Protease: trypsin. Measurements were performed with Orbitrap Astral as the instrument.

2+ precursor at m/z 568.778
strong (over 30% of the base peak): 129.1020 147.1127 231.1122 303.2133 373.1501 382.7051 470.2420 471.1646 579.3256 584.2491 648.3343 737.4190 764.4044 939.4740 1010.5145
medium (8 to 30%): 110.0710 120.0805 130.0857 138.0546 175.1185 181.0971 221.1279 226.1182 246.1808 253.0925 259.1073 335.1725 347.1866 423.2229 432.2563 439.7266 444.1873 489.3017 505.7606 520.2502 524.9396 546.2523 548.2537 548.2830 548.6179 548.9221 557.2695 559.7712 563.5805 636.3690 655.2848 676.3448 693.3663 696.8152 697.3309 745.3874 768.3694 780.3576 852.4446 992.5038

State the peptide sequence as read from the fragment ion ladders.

The 2+ precursor ion, m/z 568.778, has neutral mass 1135.541 Da.

Start at 19.018 (water plus a proton) and follow the y series from the C-terminus:
y1 175.1185: +156.1007 = R
y2 303.2133: +128.0948 = K
y3 432.2563: +129.0430 = E
y4 579.3256: +147.0693 = F
y5 693.3663: +114.0407 = N
y6 764.4044: +71.0381 = A
From the last y ion up to MH+: 372.14 = perhaps W + W

b series, read from the N-terminus, beginning at a proton (1.007):
b2 259.1073: +258.1000 = perhaps E + E
b3 373.1501: +114.0428 = N
b4 444.1873: +71.0372 = A

These singly charged ions give only part of the sequence: [258.1000]NANFEKR.

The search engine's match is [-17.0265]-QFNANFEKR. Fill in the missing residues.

258.1000: [-17.0265]-QF, 258.100 by calculation
Calculated mass 1135.541 Da; observed 1135.541 Da.

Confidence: 0.99
Annotation: {"imm(F)": 120.0805, "y1": 175.1185, "a2": 231.1122, "b2": 259.1073, "y2": 303.2133, "y5^2+": 347.1866, "b3": 373.1501, "y6^2+": 382.7051, "y3": 432.2563, "y7^2+": 439.7266, "b4": 444.1873, "p-H2O^2+": 559.7712, "y4": 579.3256, "y5-NH3": 676.3448, "y5": 693.3663, "y6": 764.4044}
Apparently also in the isolation window: AM[+15.9949]HDIIASDTFDKVK, 3+, precursor 569.62. Ions: y1 147.1127, y2 246.1808, b4 471.1646, y4 489.3017, b5 584.2491, y5 636.3690, b6 697.3309, y6 737.4190, b7 768.3694, y7 852.4446, y8 939.4740, y9 1010.5145